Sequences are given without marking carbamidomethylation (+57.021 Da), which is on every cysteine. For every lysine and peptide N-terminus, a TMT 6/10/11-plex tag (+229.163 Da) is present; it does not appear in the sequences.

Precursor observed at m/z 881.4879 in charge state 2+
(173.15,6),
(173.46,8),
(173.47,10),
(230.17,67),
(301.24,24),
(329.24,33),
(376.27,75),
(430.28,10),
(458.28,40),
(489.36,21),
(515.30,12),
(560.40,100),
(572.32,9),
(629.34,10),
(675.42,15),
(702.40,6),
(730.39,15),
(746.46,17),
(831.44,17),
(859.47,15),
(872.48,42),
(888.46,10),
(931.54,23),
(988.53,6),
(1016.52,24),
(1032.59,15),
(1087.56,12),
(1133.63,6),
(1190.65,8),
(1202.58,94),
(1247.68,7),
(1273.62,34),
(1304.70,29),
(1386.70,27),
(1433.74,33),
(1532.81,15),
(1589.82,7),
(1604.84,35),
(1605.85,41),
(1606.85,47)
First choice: VEGGGTTGQADAIK
ID confidence: 0.99
Formula: C69[13C]8H130N18[15N]2O26 | Monoisotopic mass: 1760.9674 Da | Protein's organism: Chaetomium thermophilum | Observed mass: 1760.961 Da | Residues whose order the peaks leave open: none
Matched peaks:
560.40: y3+
1202.58: b11+
376.27: y1+
230.17: tag ion
872.48: p-H2O++
458.28: b2+
1273.62: b12+
329.24: b1+
1433.74: y13+
1304.70: y12+
1386.70: b13+
301.24: a1+
1016.52: b9+
931.54: y7+
489.36: y2+
831.44: b7+
746.46: y5+
1032.59: y8+
730.39: b6+
675.42: y4+
515.30: b3+
1087.56: b10+
430.28: a2+
888.46: b8+
629.34: b5+
572.32: b4+
1190.65: y10+
1247.68: y11+
988.53: a9+
702.40: a6+
1133.63: y9+

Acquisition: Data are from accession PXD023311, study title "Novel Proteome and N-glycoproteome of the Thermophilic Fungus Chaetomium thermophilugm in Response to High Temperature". Sample organism: Thermochaetoides thermophila. The sample: strain: CGMCC 3.17990; material: mycelium; medium: CCM medium; time: 3 days growth; temperature: 30, 50 and 55 °C mixed in one TMT set; fraction: 9. The sample was digested using trypsin. Fragmentation by HCD; spectra measured on Q Exactive Plus.